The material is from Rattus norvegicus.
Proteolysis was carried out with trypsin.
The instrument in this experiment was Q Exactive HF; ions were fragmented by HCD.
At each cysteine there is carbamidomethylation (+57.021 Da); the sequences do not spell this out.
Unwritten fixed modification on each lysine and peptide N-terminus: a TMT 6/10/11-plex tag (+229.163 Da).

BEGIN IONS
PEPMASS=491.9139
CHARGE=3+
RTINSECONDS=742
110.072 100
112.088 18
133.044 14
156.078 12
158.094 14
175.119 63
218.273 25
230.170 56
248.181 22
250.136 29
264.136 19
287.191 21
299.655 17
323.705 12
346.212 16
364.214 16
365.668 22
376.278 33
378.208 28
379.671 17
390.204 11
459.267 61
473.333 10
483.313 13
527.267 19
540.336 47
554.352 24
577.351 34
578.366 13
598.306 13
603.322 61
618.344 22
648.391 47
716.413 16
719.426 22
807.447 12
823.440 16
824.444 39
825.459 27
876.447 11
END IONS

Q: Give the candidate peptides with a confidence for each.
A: CHACIGGTNVR, 99%

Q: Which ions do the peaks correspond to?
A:
175.119 y1 +R
603.322 y6
716.413 y7 +I
876.447 y8 +C
390.204 b1 +C
527.267 b2 +H
264.136 b2 2+
598.306 b3 +A
299.655 b3 2+
379.671 b4 2+ +C
158.094 y1-NH3
110.072 imm. H
112.088 imm. R-NH3
133.044 imm. C(cam)
230.170 whole tag